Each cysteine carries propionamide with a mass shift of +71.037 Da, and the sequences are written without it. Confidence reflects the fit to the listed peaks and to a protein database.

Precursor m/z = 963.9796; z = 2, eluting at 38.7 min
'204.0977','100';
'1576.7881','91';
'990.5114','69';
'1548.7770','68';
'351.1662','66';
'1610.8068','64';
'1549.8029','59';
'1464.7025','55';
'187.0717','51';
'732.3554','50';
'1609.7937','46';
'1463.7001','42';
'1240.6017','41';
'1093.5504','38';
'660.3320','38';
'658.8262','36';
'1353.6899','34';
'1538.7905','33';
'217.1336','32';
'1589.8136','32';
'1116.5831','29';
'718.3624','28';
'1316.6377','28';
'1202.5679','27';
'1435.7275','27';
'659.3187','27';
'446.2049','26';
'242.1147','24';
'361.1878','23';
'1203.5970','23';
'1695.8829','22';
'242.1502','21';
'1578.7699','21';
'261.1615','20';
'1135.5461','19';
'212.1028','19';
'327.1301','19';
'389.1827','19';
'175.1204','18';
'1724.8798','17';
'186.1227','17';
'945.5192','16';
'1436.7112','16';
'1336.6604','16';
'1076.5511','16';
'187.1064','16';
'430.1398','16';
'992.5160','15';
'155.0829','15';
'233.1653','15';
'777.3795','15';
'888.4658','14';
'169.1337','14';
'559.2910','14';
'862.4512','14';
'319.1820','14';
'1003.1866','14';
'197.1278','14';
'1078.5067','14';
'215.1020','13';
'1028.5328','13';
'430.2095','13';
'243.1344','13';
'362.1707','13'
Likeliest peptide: SGPFGQLFRPDNFIFGQ
Estimated probability: 0.99
Alternatives: n/a
PTMs: none; Explained intensity: 51%; Bonds covered: 11 of 16; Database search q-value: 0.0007; Protein match: Tubulin beta-6 chain (Tubb6, Q922F4); Protein positions: 78-94; Measured neutral mass: 1925.945 Da; Stretches of unproven order: S1-P3, P10-N12, G16-Q17
Explained peaks:
'204.0977','100' y2;
'1576.7881','91' b14;
'990.5114','69' b9;
'1548.7770','68' n/a;
'351.1662','66' y3;
'1610.8068','64' n/a;
'1549.8029','59' n/a;
'1464.7025','55' y12-NH3;
'187.0717','51' y2-NH3;
'732.3554','50' b13^2;
'1609.7937','46' n/a;
'1463.7001','42' b13;
'1240.6017','41' y10;
'1093.5504','38' y9;
'660.3320','38' n/a;
'658.8262','36' b12^2;
'1353.6899','34' y11;
'1538.7905','33' y13;
'217.1336','32' n/a;
'1589.8136','32' n/a;
'1116.5831','29' n/a;
'718.3624','28' n/a;
'1316.6377','28' b12;
'1202.5679','27' n/a;
'1435.7275','27' n/a;
'659.3187','27' n/a;
'446.2049','26' b5;
'242.1147','24' b3;
'361.1878','23' a4;
'1203.5970','23' n/a;
'1695.8829','22' n/a;
'242.1502','21' internal QL;
'1578.7699','21' n/a;
'261.1615','20' internal LF;
'1135.5461','19' n/a;
'212.1028','19' n/a;
'327.1301','19' internal PDN;
'389.1827','19' b4;
'175.1204','18' n/a;
'1724.8798','17' n/a;
'186.1227','17' n/a;
'945.5192','16' n/a;
'1436.7112','16' n/a;
'1336.6604','16' y11-NH3;
'1076.5511','16' n/a;
'187.1064','16' n/a;
'430.1398','16' n/a;
'992.5160','15' n/a;
'155.0829','15' internal GP;
'233.1653','15' internal LF-CO;
'777.3795','15' n/a;
'888.4658','14' n/a;
'169.1337','14' n/a;
'559.2910','14' n/a;
'862.4512','14' n/a;
'319.1820','14' n/a;
'1003.1866','14' n/a;
'197.1278','14' n/a;
'1078.5067','14' n/a;
'215.1020','13' n/a;
'1028.5328','13' n/a;
'430.2095','13' internal PFGQ;
'243.1344','13' n/a;
'362.1707','13' n/a

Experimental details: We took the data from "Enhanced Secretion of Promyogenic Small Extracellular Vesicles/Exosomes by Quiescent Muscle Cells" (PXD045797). The material is from Mus musculus. Exosome pellets from ultracentrifugation, lysed, 50 µg run on SDS-PAGE, lanes cut into 10 slices, reduced, alkylated, in-gel trypsin digest, C18 tip desalting; nanoLC on PepMap C18 25 cm column, 60 min gradient, Orbitrap Exploris 240. Proteins were digested with trypsin. Instrument used: Orbitrap Exploris 240. Fragmentation used: HCD.